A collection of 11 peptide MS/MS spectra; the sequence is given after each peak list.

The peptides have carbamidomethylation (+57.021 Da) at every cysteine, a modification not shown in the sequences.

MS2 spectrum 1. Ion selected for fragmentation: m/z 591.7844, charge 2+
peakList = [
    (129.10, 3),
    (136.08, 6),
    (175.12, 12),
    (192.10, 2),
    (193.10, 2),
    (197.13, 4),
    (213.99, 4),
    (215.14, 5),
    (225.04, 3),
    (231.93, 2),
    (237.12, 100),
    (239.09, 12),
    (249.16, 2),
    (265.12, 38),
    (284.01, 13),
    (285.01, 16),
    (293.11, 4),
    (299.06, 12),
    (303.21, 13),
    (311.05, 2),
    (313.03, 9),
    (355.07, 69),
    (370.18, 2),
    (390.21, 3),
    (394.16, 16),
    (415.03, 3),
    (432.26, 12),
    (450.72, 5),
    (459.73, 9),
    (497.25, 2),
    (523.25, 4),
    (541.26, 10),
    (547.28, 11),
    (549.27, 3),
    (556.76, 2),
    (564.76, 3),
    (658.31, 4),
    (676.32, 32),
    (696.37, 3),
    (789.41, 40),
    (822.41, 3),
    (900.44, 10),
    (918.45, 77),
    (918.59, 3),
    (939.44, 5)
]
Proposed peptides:
* TYEIEDEKR	0.99
Mods: none
Mass error: -1.8 ppm
Organism: Homo sapiens
Stretches of unproven order: none
Peaks accounted for: imm(Y) (136.08) | y1 (175.12) | a2 (237.12) | b2 (265.12) | internal YE (293.11) | y2 (303.21) | b3 (394.16) | y3 (432.26) | y7-H2O^2+ (450.72) | y7^2+ (459.73) | y8^2+ (541.26) | y4 (547.28) | y5-H2O (658.31) | y5 (676.32) | y6 (789.41) | y7-H2O (900.44) | y7 (918.45)

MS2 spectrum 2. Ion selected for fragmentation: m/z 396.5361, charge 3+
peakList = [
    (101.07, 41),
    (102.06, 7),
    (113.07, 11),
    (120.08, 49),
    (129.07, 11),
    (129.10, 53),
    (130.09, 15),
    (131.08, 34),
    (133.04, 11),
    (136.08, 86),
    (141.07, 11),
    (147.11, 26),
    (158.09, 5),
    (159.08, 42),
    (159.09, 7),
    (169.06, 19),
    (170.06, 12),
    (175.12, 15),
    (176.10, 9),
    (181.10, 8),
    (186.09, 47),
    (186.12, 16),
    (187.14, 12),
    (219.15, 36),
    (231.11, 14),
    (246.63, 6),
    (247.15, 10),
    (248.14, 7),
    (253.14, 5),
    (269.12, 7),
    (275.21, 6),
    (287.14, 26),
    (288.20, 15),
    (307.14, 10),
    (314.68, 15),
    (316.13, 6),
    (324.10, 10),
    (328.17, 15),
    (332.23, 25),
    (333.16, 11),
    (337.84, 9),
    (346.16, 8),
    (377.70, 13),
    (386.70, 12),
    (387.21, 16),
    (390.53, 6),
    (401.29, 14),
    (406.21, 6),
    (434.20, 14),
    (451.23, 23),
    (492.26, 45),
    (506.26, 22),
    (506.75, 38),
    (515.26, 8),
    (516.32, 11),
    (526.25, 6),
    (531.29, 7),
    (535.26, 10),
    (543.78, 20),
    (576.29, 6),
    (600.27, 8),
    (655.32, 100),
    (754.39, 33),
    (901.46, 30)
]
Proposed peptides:
* TGQFVYCGKK	0.99
Mods: only the fixed ones
Mass error: +5.0 ppm
Organism: Homo sapiens
Stretches of unproven order: none
Peaks accounted for: imm(Q) (101.07) | imm(F) (120.08) | y1-H2O (129.10) | y1-NH3 (130.09) | a2 (131.08) | imm(C(cam)) (133.04) | imm(Y) (136.08) | b2-H2O (141.07) | y1 (147.11) | internal GQ-CO (158.09) | b2 (159.08) | internal GQ (186.09) | internal GK (186.12) | internal FV-CO (219.15) | y4^2+ (246.63) | internal FV (247.15) | b3-H2O (269.12) | y2 (275.21) | b3 (287.14) | internal YC (324.10) | y5^2+ (328.17) | y3 (332.23) | internal GQF (333.16) | internal CGK (346.16) | y6^2+ (377.70) | parent-H2O^3+ (390.53) | a4 (406.21) | b4 (434.20) | y7^2+ (451.23) | y4 (492.26) | y8-NH3^2+ (506.75) | y8^2+ (515.26) | y9-NH3^2+ (535.26) | y9^2+ (543.78) | y5 (655.32) | y6 (754.39) | y7 (901.46)

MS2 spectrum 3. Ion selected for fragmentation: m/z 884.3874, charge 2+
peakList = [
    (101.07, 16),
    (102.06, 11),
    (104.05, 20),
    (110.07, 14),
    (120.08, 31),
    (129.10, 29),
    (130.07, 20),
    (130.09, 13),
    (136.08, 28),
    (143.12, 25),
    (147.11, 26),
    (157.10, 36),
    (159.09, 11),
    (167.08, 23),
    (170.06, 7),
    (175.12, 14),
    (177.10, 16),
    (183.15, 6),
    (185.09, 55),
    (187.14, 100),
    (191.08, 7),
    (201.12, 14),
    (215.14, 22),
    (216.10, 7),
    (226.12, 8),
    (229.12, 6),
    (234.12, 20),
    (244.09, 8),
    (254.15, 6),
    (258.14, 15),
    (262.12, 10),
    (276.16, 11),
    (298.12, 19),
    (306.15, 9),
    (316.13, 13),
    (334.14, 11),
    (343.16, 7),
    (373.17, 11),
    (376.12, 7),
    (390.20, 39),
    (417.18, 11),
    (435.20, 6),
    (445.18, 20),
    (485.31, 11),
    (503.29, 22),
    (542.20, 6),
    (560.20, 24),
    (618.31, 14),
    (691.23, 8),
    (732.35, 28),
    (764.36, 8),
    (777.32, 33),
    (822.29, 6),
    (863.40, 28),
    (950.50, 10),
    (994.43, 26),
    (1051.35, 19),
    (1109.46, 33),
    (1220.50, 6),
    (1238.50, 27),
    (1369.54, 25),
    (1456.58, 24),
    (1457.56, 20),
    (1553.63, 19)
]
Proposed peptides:
* TLPSMEDMMNDINEK	0.99
Mods: none
Mass error: +4.4 ppm
Organism: Homo sapiens
Stretches of unproven order: T1-L2
Peaks accounted for: imm(E) (102.06) | imm(M) (104.05) | y1-H2O (129.10) | y1-NH3 (130.09) | y1 (147.11) | internal PS-CO (157.10) | internal PS-H2O (167.08) | internal PS (185.09) | a2 (187.14) | internal DI-CO (201.12) | b2 (215.14) | internal DI (229.12) | y2-H2O (258.14) | y2 (276.16) | internal PSM-H2O (298.12) | internal PSM (316.13) | internal NDI (343.16) | y3-NH3 (373.17) | internal MED (376.12) | y3 (390.20) | internal PSME (445.18) | y4 (503.29) | internal PSMED (560.20) | y5 (618.31) | y6 (732.35) | y13^2+ (777.32) | y7 (863.40) | y8 (994.43) | y9 (1109.46) | y10-H2O (1220.50) | y10 (1238.50) | y11 (1369.54) | y12 (1456.58) | y13 (1553.63)

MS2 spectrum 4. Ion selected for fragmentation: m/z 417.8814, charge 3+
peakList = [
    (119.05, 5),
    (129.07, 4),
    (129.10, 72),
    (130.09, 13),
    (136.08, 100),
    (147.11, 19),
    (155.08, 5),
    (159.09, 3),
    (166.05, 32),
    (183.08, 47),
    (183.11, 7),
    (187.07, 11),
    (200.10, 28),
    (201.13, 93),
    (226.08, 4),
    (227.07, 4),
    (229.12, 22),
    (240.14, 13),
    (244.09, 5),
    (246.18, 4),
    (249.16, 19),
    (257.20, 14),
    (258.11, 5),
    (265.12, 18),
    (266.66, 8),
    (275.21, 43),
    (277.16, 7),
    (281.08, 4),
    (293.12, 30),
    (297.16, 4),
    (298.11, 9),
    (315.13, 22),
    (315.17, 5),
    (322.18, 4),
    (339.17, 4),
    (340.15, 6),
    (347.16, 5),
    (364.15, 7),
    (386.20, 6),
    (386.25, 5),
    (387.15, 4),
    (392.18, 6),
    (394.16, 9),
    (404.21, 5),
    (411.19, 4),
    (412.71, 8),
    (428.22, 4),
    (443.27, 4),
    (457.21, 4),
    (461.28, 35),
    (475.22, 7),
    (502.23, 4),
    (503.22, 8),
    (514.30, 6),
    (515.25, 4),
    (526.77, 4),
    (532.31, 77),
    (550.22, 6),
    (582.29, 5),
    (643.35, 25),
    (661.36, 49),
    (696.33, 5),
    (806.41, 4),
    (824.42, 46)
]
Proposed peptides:
* AQDLYEAGEKK	0.99
Mods: none
Mass error: +6.5 ppm
Organism: Homo sapiens
Stretches of unproven order: A1-Q2, G8-E9
Peaks accounted for: internal AG (129.07) | y1-H2O (129.10) | y1-NH3 (130.09) | imm(Y) (136.08) | y1 (147.11) | b2-NH3 (183.08) | internal GE (187.07) | b2 (200.10) | internal DL-CO (201.13) | internal DL (229.12) | internal QD (244.09) | internal LY-CO (249.16) | y2-H2O (257.20) | internal EAG (258.11) | internal YE-CO (265.12) | y5^2+ (266.66) | y2 (275.21) | internal LY (277.16) | internal YE (293.12) | internal GEK-H2O (297.16) | b3-NH3 (298.11) | b3 (315.13) | internal GEK (315.17) | y6-H2O^2+ (322.18) | internal YEA (364.15) | internal EAGE (387.15) | internal DLY (392.18) | b4-NH3 (411.19) | y7^2+ (412.71) | b4 (428.22) | y4-H2O (443.27) | y4 (461.28) | y5-H2O (514.30) | y9^2+ (526.77) | y5 (532.31) | y10-NH3^2+ (582.29) | y6-H2O (643.35) | y6 (661.36) | y7-H2O (806.41) | y7 (824.42)

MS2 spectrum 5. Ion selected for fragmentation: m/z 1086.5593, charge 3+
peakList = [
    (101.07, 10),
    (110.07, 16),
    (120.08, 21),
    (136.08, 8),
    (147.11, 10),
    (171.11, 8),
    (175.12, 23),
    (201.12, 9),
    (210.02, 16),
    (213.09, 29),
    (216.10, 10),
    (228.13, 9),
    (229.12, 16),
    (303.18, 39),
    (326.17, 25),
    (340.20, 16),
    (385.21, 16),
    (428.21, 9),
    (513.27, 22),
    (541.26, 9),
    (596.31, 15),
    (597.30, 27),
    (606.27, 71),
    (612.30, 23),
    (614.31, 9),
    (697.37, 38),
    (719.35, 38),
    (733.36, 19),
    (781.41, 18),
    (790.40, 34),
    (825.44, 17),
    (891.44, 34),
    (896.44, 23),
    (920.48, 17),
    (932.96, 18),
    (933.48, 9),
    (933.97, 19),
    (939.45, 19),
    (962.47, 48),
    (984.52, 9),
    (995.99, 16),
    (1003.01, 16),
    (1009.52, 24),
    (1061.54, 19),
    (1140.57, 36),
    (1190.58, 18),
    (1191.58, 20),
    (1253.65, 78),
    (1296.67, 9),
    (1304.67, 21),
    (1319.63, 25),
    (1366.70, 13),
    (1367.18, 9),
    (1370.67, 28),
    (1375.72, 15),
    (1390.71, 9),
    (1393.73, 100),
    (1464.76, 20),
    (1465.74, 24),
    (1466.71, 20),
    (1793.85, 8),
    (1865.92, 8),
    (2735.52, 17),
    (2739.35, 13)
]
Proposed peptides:
* VAEQVGIDRGDIPDLSQAPSSLLDALEQHLA	0.99
Mods: none
Mass error: -0.5 ppm
Organism: Homo sapiens
Stretches of unproven order: V1-A2, E3-Q4, V5-I7, D8-G10, P13-D14, L15-Q17, S20-L22, A25-L26, E27-Q28, H29-A31
Peaks accounted for: imm(Q) (101.07) | imm(H) (110.07) | b2 (171.11) | internal DIP (326.17) | y3 (340.20) | internal VGID (385.21) | b4 (428.21) | b10^2+ (513.27) | internal PDLSQ (541.26) | y5 (597.30) | internal PDLSQA (612.30) | b7 (697.37) | b14^2+ (733.36) | y7 (781.41) | y8 (896.44) | b18^2+ (932.96) | y19^2+ (1003.01) | y9 (1009.52) | b11 (1140.57) | b12 (1253.65) | y12 (1296.67) | y13-H2O (1375.72) | y13 (1393.73) | y14 (1464.76) | b14 (1465.74)

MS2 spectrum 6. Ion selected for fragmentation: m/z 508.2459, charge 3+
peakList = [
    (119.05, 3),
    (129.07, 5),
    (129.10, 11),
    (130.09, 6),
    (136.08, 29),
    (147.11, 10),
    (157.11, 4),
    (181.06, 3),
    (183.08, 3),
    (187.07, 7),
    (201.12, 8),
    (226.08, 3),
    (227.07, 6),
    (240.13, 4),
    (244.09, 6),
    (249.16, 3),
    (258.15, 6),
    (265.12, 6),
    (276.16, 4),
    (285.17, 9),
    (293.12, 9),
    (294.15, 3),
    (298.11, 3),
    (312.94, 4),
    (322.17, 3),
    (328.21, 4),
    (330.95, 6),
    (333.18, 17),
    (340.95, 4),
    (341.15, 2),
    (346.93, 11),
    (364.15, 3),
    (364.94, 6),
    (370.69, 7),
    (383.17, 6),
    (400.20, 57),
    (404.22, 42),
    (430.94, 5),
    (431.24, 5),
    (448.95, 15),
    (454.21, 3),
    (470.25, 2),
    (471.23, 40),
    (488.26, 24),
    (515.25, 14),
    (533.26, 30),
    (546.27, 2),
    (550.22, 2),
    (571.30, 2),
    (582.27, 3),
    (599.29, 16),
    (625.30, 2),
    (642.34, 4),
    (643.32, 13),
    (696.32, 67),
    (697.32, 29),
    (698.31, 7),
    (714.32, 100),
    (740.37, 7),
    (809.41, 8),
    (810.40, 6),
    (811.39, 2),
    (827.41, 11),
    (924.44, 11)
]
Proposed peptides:
* RQDAQDLYEAGEK	0.99
Mods: none
Mass error: +6.5 ppm
Organism: Homo sapiens
Stretches of unproven order: R1-Q2
Peaks accounted for: internal AG (129.07) | y1-H2O (129.10) | y1-NH3 (130.09) | imm(Y) (136.08) | y1 (147.11) | internal DA (187.07) | internal QD (244.09) | y2-H2O (258.15) | internal YE-CO (265.12) | y2 (276.16) | b2 (285.17) | internal YE (293.12) | y3 (333.18) | internal YEA (364.15) | b3-NH3 (383.17) | b3 (400.20) | y4 (404.22) | b4-NH3 (454.21) | b4 (471.23) | y5-H2O (515.25) | y5 (533.26) | a5 (571.30) | b5-NH3 (582.27) | b5 (599.29) | y6 (696.32) | b6 (714.32) | y7 (809.41) | b7 (827.41) | y8 (924.44)

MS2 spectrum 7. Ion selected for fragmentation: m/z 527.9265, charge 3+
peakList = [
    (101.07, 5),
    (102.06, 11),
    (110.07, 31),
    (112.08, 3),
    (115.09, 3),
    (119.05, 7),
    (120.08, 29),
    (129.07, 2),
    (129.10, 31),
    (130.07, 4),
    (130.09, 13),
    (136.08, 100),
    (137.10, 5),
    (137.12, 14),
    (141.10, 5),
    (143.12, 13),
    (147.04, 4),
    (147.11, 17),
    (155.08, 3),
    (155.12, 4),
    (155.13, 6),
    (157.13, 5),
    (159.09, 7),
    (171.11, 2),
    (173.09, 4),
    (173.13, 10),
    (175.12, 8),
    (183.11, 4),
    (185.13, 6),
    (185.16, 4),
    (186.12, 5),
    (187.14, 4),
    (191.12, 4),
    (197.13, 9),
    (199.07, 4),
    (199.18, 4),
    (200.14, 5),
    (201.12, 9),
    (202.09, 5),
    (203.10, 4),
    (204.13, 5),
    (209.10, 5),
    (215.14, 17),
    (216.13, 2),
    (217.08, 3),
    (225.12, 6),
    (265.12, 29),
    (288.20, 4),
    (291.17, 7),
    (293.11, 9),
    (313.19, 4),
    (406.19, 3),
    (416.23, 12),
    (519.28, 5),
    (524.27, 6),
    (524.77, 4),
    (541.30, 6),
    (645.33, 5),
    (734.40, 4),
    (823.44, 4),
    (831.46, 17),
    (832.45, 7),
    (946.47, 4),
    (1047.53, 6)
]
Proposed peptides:
* [+42.0106]-YESLTDPSKLDSGK	0.98
Mods: acetylation on the N-terminus
Mass error: +0.4 ppm
Stretches of unproven order: Y1-L4, S8-K9
Peaks accounted for: imm(E) (102.06) | y1-H2O (129.10) | y1-NH3 (130.09) | imm(Y) (136.08) | y1 (147.11) | y2-H2O (186.12) | y2 (204.13) | y3 (291.17) | internal PSK (313.19) | y4 (406.19) | y8^2+ (416.23) | y5 (519.28) | y10^2+ (524.27) | internal PSKLD (541.30) | y7 (734.40) | y8 (831.46) | y9 (946.47) | y10 (1047.53)

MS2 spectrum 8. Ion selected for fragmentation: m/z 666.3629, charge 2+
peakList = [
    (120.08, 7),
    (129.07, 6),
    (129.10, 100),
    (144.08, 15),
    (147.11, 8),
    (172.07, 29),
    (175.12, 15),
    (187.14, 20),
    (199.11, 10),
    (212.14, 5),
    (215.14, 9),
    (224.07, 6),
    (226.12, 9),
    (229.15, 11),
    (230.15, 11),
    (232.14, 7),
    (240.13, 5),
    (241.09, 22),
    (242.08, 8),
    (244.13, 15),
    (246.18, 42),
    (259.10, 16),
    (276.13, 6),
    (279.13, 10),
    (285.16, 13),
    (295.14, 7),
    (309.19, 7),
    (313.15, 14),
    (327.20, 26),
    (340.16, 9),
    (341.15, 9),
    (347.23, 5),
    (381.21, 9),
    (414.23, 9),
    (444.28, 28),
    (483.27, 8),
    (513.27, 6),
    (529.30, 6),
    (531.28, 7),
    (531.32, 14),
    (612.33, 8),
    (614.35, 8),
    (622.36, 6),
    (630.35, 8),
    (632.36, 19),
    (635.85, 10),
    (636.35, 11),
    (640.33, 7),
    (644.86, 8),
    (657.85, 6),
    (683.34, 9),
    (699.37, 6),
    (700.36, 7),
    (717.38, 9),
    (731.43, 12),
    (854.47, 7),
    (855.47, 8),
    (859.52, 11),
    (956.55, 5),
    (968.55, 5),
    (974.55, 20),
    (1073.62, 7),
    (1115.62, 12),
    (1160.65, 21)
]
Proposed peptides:
* [+43.0058]-QSVDKVTSPTKV	0.99
Mods: carbamylation on the N-terminus
Mass error: +1.5 ppm
Organism: Homo sapiens
Stretches of unproven order: K11-V12
Peaks accounted for: a1 (144.08) | b1 (172.07) | internal PT (199.11) | internal TK-H2O (212.14) | y2-NH3 (229.15) | internal TK (230.15) | b2-H2O (241.09) | b2-NH3 (242.08) | internal DK (244.13) | y2 (246.18) | b2 (259.10) | internal PTK-H2O (309.19) | internal PTK (327.20) | b3-H2O (340.16) | b3-NH3 (341.15) | y3 (347.23) | internal SPTK (414.23) | y4 (444.28) | y5 (531.32) | y6-H2O (614.35) | y6 (632.36) | parent-NH3^2+ (657.85) | b6-NH3 (683.34) | b6 (700.36) | y7 (731.43) | y8 (859.52) | y9-H2O (956.55) | y9 (974.55) | y10 (1073.62) | y11 (1160.65)

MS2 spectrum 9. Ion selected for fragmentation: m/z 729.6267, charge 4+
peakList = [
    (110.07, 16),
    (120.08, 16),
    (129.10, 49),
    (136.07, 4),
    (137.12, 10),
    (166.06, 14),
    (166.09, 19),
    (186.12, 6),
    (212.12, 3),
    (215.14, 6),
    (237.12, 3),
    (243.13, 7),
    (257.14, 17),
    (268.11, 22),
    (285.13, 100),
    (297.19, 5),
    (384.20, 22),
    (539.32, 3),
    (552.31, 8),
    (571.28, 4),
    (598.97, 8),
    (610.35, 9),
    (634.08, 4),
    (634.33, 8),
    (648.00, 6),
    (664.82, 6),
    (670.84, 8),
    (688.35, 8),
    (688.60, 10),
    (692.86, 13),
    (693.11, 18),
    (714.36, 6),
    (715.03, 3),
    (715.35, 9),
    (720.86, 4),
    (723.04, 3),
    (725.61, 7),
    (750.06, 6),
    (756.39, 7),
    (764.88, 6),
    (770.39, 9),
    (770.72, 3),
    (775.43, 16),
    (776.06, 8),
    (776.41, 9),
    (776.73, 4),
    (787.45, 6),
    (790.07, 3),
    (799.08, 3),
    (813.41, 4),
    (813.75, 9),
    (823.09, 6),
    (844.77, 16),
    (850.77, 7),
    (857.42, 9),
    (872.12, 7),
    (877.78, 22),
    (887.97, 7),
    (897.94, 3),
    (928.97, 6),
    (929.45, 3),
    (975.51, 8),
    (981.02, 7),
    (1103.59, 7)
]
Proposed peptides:
* FHVEEEGKGKDASGNKVKAEPAKIEAF	0.90
Mods: none
Mass error: -1.6 ppm
Organism: Homo sapiens
Stretches of unproven order: E4-K10, D11-K16, A19-E20, P21-A22, K23-I24
Peaks accounted for: imm(H) (110.07) | imm(F) (120.08) | y1 (166.09) | internal GK (186.12) | internal IE-CO (215.14) | y2 (237.12) | internal IE (243.13) | a2 (257.14) | b2 (285.13) | internal PAK (297.19) | b3 (384.20) | internal PAKIE (539.32) | y10^2+ (552.31) | b10^2+ (571.28) | internal PAKIEA (610.35) | y26^4+ (692.86) | y26^4+ M+1 (693.11) | b20^3+ (714.36) | b22^3+ (770.39) | y7 (775.43) | y24^3+ (844.77) | b24^3+ (850.77) | b16^2+ (857.42) | y25^3+ (877.78) | y17^2+ (887.97) | b17-H2O^2+ (897.94) | y9 (975.51) | y10 (1103.59)

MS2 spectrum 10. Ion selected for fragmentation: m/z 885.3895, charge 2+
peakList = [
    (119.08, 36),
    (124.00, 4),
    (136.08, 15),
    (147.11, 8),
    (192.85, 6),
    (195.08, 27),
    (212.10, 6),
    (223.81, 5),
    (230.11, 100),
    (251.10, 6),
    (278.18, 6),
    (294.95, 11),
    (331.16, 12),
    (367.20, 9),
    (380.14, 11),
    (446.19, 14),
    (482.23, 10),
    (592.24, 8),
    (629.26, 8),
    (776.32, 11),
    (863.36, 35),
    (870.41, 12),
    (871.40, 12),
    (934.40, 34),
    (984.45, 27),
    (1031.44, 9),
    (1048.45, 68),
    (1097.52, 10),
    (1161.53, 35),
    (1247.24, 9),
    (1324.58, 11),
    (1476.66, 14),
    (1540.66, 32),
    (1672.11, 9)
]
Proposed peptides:
* TQTDYINASFM[+15.9949]DGYK	0.99
Mods: oxidation on M11
Mass error: +1.7 ppm
Organism: Homo sapiens
Stretches of unproven order: T1-Q2, G13-Y14
Peaks accounted for: imm(Y) (136.08) | y1 (147.11) | b2-H2O (212.10) | b2 (230.11) | b3 (331.16) | y3 (367.20) | internal TDY (380.14) | b4 (446.19) | y4 (482.23) | y5 (629.26) | y6 (776.32) | y7 (863.36) | y8-CH4SO (870.41) | y8-CH4SO M+1 (871.40) | y8 (934.40) | y9 (1048.45) | y10-CH4SO (1097.52) | y10 (1161.53) | y11 (1324.58) | y13-CH4SO (1476.66) | y13 (1540.66)

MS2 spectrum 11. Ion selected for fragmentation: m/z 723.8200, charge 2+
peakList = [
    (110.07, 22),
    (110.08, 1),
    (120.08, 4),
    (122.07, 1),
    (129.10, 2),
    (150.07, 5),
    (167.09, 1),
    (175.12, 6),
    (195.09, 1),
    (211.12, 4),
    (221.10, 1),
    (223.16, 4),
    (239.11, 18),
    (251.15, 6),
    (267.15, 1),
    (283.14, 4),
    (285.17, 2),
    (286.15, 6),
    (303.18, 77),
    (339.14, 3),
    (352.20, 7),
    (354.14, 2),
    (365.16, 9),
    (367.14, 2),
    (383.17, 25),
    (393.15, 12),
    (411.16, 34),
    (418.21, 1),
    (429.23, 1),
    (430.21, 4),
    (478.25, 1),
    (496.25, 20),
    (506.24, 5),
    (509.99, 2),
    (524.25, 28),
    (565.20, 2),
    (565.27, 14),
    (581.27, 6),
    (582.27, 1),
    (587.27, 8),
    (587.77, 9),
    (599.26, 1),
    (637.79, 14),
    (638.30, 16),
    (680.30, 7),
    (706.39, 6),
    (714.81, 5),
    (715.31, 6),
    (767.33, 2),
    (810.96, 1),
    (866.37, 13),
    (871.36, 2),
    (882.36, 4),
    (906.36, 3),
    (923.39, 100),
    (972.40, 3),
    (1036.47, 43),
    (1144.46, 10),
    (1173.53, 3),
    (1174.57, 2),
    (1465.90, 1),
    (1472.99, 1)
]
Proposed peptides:
* GDTHLGGEDFDQR	0.99
Mods: none
Mass error: +5.7 ppm
Organism: Homo sapiens
Stretches of unproven order: G1-D2
Peaks accounted for: imm(H) (110.07) | imm(F) (120.08) | y1 (175.12) | internal TH-CO (211.12) | internal TH-H2O (221.10) | internal HL-CO (223.16) | internal TH (239.11) | internal HL (251.15) | y2-H2O (285.17) | y2-NH3 (286.15) | y2 (303.18) | internal THL (352.20) | internal DTH (354.14) | a4 (383.17) | b4-H2O (393.15) | b4 (411.16) | y3 (418.21) | a5 (496.25) | b5-H2O (506.24) | b5 (524.25) | y4 (565.27) | b6 (581.27) | y10^2+ (587.27) | y10^2+ M+1 (587.77) | y11^2+ (637.79) | b7 (638.30) | y5 (680.30) | parent-H2O^2+ (714.81) | parent-NH3^2+ (715.31) | b8 (767.33) | y7 (866.37) | b9 (882.36) | y8-NH3 (906.36) | y8 (923.39) | y9 (1036.47) | b11 (1144.46) | y10 (1173.53)

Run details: Organism of origin: Homo sapiens. Acquired with HCD fragmentation.